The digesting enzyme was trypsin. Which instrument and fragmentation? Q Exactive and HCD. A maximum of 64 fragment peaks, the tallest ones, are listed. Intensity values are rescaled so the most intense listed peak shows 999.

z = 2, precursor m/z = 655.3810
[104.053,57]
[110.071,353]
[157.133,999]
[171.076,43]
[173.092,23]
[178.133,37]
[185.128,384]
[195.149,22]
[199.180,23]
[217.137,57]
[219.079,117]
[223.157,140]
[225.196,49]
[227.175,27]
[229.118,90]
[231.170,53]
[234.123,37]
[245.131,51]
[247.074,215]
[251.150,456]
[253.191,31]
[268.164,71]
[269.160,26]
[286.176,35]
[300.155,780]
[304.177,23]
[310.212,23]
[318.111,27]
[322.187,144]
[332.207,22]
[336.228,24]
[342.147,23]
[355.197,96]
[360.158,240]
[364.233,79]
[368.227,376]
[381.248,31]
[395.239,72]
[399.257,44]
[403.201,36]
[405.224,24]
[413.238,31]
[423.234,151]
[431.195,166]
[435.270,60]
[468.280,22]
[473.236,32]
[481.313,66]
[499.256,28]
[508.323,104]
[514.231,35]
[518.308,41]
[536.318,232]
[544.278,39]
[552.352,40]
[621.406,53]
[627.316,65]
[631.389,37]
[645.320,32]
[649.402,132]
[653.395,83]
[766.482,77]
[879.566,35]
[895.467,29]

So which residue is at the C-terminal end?
Residue: valine (V).

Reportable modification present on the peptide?
No, nothing to report.

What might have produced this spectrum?
AIDMLLTALHLV (confidence 0.99)

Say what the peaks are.
104.053 is imm M; 110.071 is imm H; 157.133 is a2; 173.092 is int(TA); 185.128 is b2; 199.180 is int(LL-CO); 217.137 is int(ML-CO); 219.079 is int(DM-CO); 223.157 is int(LH-CO); 227.175 is int(LL); 229.118 is int(ID); 231.170 is y2; 245.131 is int(ML); 247.074 is int(DM); 251.150 is int(LH); 268.164 is int(LTA-H2O); 286.176 is int(LTA); 300.155 is b3; 322.187 is int(ALH); 360.158 is int(IDM); 364.233 is int(LHL); 368.227 is y3; 399.257 is int(LLTA); 403.201 is a4; 423.234 is int(TALH); 431.195 is b4; 435.270 is int(ALHL); 481.313 is y4; 544.278 is b5; 552.352 is y5; 653.395 is y6; 766.482 is y7; 879.566 is y8